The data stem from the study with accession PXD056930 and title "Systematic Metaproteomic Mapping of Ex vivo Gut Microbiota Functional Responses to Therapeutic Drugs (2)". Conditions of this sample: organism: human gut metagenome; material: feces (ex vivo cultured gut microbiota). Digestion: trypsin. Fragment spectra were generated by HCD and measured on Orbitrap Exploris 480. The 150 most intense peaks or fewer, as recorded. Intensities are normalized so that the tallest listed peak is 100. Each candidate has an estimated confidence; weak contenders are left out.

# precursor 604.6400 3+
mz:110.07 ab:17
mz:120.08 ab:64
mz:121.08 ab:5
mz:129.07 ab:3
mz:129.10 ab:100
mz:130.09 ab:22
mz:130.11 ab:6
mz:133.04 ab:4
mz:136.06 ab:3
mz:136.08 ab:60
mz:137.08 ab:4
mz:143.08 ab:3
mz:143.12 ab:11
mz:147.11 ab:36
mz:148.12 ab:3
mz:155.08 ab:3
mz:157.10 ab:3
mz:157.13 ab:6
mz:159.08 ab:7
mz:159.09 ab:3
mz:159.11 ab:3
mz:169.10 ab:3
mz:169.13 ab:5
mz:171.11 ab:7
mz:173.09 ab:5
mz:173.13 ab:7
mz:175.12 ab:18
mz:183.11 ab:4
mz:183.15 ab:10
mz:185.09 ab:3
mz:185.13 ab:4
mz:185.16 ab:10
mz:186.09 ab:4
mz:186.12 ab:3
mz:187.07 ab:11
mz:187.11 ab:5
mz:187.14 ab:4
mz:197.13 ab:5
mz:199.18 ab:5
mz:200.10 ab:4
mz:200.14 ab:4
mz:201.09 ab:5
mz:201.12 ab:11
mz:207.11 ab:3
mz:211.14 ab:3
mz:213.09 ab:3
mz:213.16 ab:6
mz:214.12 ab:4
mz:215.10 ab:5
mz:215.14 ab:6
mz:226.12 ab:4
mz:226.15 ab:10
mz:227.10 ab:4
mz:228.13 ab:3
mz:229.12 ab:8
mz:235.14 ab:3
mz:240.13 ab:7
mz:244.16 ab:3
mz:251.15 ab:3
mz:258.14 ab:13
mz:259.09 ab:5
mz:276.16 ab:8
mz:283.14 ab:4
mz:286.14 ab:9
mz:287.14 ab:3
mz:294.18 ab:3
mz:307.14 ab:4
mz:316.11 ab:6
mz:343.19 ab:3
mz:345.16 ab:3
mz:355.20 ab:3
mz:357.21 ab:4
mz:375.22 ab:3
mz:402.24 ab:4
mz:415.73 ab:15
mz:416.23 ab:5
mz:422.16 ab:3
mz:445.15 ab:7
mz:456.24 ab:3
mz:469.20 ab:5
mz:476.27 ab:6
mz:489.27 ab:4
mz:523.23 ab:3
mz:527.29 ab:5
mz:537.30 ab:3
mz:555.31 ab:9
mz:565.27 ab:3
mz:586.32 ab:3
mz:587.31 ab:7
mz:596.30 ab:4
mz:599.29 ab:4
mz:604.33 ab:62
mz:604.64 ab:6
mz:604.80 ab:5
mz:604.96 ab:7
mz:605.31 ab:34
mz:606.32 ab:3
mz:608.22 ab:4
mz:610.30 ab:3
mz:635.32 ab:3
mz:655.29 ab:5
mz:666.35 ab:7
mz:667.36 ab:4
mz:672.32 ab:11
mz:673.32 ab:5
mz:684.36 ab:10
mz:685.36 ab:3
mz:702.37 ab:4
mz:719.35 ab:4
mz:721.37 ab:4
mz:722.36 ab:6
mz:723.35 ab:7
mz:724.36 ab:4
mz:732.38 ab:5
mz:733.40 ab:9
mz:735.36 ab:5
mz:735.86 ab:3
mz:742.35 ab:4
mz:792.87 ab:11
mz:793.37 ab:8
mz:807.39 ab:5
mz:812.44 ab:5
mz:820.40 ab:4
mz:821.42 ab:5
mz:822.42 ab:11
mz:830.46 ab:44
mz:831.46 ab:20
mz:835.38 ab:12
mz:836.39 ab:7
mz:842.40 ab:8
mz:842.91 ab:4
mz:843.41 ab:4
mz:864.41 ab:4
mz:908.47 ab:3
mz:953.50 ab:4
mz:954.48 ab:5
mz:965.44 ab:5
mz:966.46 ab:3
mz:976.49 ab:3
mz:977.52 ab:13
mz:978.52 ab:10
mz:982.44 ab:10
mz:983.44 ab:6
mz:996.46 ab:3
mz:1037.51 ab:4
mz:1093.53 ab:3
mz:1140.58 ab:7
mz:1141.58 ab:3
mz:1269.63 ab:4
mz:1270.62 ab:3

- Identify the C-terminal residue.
  It is lysine (K).

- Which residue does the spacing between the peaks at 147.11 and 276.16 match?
  Peak-to-peak difference 129.05; matches glutamate (E), residue mass 129.04.

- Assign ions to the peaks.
  147.11 = y1+, 276.16 = y2+, 375.22 = y3+, 476.27 = y4+, 733.40 = y6+, 830.46 = y7+, 415.73 = y7++, 977.52 = y8+, 489.27 = y8++, 1140.58 = y9+, 1269.63 = y10+, 635.32 = y10++, 735.36 = y12++, 792.87 = y13++, 842.40 = y14++, 343.19 = b3+, 672.32 = b6+, 835.38 = b7+, 982.44 = b8+, 719.35 = b12++, 129.10 = y1-H2O+, 130.09 = y1-NH3+, 258.14 = y2-H2O+, 357.21 = y3-H2O+, 587.31 = y5-H2O+, 812.44 = y7-H2O+, 211.14 = b2-NH3+, 655.29 = b6-NH3+, 604.64 = prec+++, 159.08 = internal DA-CO, 173.09 = internal AE-CO, 173.13 = internal TV-CO, 183.11 = internal TV-H2O, 187.07 = internal DA, 187.11 = internal VD-CO, 201.09 = internal AE, 201.12 = internal TV, 215.10 = internal VD, 226.15 = internal PK, 229.12 = internal VE, 259.09 = internal EE, 286.14 = internal VDA, 316.11 = internal DAE, 355.20 = internal PKE, 422.16 = internal EEY, 445.15 = internal DAEE, 456.24 = internal PKET, 555.31 = internal PKETV, 684.36 = internal PKETVE, 120.08 = immonium F, 136.08 = immonium Y, 121.08 = immonium F iso1, 130.11 = y1-H2O+ iso1, 137.08 = immonium Y iso1, 148.12 = y1+ iso1, 287.14 = internal VDA iso1, 416.23 = y7++ iso1, 673.32 = b6+ iso1, 685.36 = internal PKETVE iso1, 735.86 = y12++ iso1, 793.37 = y13++ iso1, 831.46 = y7+ iso1, 836.39 = b7+ iso1, 842.91 = y14++ iso1, 843.41 = y14++ iso2, 983.44 = b8+ iso1, 1141.58 = y9+ iso1

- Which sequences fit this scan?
  KVDAEEYFPKETVEK (0.99)

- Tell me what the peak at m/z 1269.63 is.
  Assignment for m/z 1269.63: y10+, i.e. the last 10 residues (EYFPKETVEK), charge 1+.